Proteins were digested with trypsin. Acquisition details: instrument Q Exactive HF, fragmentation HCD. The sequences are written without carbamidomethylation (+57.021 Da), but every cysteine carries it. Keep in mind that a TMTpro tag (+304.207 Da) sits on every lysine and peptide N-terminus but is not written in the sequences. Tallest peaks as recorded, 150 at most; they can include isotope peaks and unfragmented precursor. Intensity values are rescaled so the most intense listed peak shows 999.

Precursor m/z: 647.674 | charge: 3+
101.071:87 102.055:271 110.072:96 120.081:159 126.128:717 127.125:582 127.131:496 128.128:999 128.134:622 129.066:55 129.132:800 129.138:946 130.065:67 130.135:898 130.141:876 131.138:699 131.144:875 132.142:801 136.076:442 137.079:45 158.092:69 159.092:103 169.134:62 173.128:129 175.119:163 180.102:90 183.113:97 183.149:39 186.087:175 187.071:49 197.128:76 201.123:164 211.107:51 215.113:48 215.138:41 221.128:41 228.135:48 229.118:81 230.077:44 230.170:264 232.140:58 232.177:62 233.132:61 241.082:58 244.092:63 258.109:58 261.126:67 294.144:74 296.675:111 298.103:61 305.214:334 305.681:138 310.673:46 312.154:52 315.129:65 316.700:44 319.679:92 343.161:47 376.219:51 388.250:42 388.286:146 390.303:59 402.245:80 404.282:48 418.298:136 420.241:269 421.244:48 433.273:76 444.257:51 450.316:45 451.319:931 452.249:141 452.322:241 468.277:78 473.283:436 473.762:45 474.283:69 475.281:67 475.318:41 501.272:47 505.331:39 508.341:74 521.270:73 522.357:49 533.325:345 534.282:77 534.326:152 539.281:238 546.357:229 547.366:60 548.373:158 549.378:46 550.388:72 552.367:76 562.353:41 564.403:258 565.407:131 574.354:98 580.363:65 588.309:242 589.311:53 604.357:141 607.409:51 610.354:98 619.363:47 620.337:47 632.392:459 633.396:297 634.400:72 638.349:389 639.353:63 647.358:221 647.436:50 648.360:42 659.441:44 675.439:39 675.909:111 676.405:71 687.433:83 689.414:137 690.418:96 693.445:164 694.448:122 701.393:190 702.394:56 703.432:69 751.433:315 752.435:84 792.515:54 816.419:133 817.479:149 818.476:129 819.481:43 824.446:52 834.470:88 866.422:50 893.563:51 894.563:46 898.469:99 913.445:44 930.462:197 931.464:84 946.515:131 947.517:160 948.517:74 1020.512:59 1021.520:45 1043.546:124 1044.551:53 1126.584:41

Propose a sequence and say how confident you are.
M(ox)SVLM(ox)INDIDAGLGR - confident, 99%

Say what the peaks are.
128.128: reporter ion; 129.138: reporter ion; 130.135: reporter ion; 130.141: reporter ion; 131.144: reporter ion; 132.142: reporter ion; 129.132: reporter ion; 126.128: reporter ion; 131.138: reporter ion; 128.134: reporter ion; 127.125: reporter ion; 127.131: reporter ion; 473.283: y5; 638.349: b3; 305.214: whole tag; 751.433: b4; 588.309: y6; 539.281: b2; 930.462: y9; 701.393: y7; 175.119: y1; 452.249: b1; 816.419: y8; 1043.546: y10; 898.469: b5; 574.354: b3-CH4SO; 610.354: a3; 834.470: b5-CH4SO; 752.435: b4 13C; 931.464: y9 13C; 687.433: b4-CH4SO; 402.245: y4; 521.270: b2-H2O; 474.283: y5 13C; 158.092: y1-NH3; 475.281: b2-CH4SO; 244.092: int. DAG; 639.353: b3 13C; 232.140: y2; 702.394: y7 13C; 1044.551: y10 13C; 589.311: y6 13C; 215.113: y2-NH3; 228.135: int. GLG; 620.337: b3-H2O; 343.161: int. IND; 913.445: y9-NH3; 1126.584: y11-CH4SO

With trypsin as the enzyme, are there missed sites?
None present.

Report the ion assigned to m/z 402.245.
Peak at m/z 402.245, assigned y4: the last 4 residues (GLGR), charge 1+.

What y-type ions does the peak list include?
y1, y2, y4, y5, y6, y7, y8, y9 and y10.